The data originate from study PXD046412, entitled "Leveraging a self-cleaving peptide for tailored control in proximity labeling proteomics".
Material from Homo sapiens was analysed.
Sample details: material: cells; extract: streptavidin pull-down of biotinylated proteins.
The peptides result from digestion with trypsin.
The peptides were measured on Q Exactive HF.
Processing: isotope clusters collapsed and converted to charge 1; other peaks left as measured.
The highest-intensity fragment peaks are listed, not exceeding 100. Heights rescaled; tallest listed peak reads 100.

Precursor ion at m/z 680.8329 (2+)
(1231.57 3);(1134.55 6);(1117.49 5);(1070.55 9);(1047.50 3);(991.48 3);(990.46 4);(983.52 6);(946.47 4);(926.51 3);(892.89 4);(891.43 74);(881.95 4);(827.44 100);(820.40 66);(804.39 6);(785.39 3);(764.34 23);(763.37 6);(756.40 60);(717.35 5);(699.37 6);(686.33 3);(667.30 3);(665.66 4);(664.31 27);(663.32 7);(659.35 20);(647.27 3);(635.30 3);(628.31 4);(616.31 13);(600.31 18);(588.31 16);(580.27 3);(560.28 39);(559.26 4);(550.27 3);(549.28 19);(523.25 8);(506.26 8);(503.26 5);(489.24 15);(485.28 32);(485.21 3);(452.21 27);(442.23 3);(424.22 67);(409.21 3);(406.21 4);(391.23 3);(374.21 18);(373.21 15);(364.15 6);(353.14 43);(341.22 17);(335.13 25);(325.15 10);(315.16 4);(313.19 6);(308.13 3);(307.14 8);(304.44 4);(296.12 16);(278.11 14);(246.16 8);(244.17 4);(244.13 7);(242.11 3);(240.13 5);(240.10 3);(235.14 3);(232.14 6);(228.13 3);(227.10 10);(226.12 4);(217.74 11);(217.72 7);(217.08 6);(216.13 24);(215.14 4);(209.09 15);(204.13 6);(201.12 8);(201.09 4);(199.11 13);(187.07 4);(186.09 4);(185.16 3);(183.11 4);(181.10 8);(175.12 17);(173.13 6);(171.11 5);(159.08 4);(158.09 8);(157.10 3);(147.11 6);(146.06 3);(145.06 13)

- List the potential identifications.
  #1 EPSGVAGVDGM[Oxidation]LGR, very high, 99%

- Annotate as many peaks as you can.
  158.09: y1-NH3+; 175.12: y1+; 199.11: a2+; 209.09: b2-H2O+; 226.12: internal SGV-H2O; 227.10: b2+; 228.13: internal GVA; 232.14: y2+; 244.13: internal SGV; 296.12: b3-H2O+; 315.16: internal SGVA; 353.14: b4-H2O+; 452.21: b5-H2O+; 485.28: y5-CH4SO+; 523.25: b6-H2O+; 549.28: y5+; 580.27: b7-H2O+; 600.31: y6-CH4SO+; 616.31: y13++; 647.27: y6-NH3+; 664.31: y6+; 756.40: y8-CH4SO+; 763.37: y7+; 820.40: y8+; 827.44: y9-CH4SO+; 891.43: y9+; 926.51: y10-CH4SO+; 983.52: y11-CH4SO+; 1070.55: y12-CH4SO+; 1134.55: y12+

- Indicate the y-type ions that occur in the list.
  y1, y2, y5, y6, y7, y8, y9, y12 and y13.

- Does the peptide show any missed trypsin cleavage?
  Zero missed sites.

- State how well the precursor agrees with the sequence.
  theoretical_mz=680.8299; error=+4.4 ppm.

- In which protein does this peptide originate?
  ATP-dependent RNA helicase DDX54 (DDX54, Q8TDD1), residues 469 to 482.